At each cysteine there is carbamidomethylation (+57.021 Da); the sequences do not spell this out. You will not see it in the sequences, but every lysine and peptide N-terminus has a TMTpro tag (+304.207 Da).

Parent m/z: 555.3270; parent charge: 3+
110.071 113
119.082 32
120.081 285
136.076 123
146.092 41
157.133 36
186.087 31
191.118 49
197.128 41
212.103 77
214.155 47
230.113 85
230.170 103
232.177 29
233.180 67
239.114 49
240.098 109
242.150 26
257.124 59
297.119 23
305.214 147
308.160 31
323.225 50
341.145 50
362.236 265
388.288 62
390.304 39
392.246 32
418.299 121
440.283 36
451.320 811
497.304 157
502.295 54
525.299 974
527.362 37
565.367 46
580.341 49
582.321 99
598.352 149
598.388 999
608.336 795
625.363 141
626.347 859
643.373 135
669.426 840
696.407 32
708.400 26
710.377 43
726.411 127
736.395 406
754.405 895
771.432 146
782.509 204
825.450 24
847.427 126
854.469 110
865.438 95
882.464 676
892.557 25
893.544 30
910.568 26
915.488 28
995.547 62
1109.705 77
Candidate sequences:
1) GYTQQLAFK (0.99)
Mods: only the fixed ones | Chemical formula: C65[13C]14H124N14[15N]4O20 | Error: +0.1 ppm | Explained intensity: 81% | Cleavages seen: 8 of 8 | Organism: Rattus norvegicus
Peak annotations: 120.081 imm(F); 136.076 imm(Y); 212.103 TQ-H2O internal; 214.155 QL-CO internal; 230.113 TQ internal; 242.150 QL internal; 257.124 QQ internal; 305.214 whole tag; 362.236 b1; 451.320 y1; 497.304 a2; 525.299 b2; 598.352 a3; 598.388 y2; 608.336 b3-H2O; 626.347 b3; 669.426 y3; 726.411 a4; 736.395 b4-H2O; 754.405 b4; 782.509 y4; 854.469 a5; 865.438 b5-NH3; 882.464 b5; 893.544 y5-NH3; 910.568 y5; 995.547 b6

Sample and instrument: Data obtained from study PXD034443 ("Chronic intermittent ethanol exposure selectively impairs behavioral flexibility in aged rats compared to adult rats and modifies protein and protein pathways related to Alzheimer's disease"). Source organism: Rattus norvegicus. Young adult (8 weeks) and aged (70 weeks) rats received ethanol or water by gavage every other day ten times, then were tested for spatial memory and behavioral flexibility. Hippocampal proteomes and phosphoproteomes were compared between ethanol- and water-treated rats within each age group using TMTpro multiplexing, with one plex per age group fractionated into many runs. Recorded for this sample: material: hippocampus; time: aged (70 weeks old at start); tmt mix: ethanol gavage and water gavage rats; fraction: 13. The sample was digested using trypsin. Which instrument? Q Exactive HF.